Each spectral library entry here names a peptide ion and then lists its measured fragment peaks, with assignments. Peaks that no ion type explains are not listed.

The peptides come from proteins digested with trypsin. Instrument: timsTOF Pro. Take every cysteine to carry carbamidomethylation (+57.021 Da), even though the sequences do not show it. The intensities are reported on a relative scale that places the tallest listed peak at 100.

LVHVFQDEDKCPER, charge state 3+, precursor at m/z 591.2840
1559.674:100.0 y12
561.241:39.6 y4
662.281:38.4 y10²⁺
401.212:34.4 y3
350.212:31.1 b3
1422.625:28.8 y11
702.810:20.8 y11-H2O²⁺
689.341:15.5 y5
588.751:12.5 y9²⁺
804.360:12.4 y6
544.218:8.0 y4-NH3
Certainty: very strong

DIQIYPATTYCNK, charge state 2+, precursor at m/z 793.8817
954.430:100.0 y8
1117.491:71.0 y9
357.173:45.9 b3
470.257:44.9 b4
786.331:28.7 y6
685.300:22.6 y5
633.321:14.5 b5
1230.584:11.4 y10
857.377:10.9 y7
1341.616:8.8 y11-NH3
1454.675:7.7 y12-NH3
477.718:5.7 y8²⁺
1099.479:5.4 y9-H2O
404.158:4.1 y3-NH3
Certainty: very strong

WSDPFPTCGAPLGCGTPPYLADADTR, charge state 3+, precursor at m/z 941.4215
1118.542:100.0 y10
633.263:17.1 b5
2189.983:15.2 y21
1703.798:12.6 y16
1119.449:11.9 b10
1021.490:7.4 y9
1219.593:4.2 y11
648.290:3.9 y6
991.393:3.9 b8
1493.659:3.9 y14
2171.972:3.9 y21-H2O
586.262:3.9 PLGCGT internal
761.372:3.5 y7
605.270:3.4 a5
1991.879:2.8 y19
1831.862:2.6 y18
1686.705:2.4 b16-H2O
1704.709:2.3 b16
2416.097:2.2 y23-H2O
1329.588:2.1 b12
1676.702:2.1 a16
1276.610:2.0 y12
2434.104:2.0 y23
577.255:2.0 y5
730.314:1.9 b6
1101.445:1.8 b10-H2O
610.800:1.7 y11²⁺ iso1
511.248:1.6 y9²⁺
487.196:1.6 PTCGA internal
276.164:1.6 y2
610.301:1.5 y11²⁺
389.142:1.4 b3
1774.837:1.4 y17
1216.506:1.3 b11
924.436:1.3 y8
657.320:1.1 PPYLAD internal
Certainty: very strong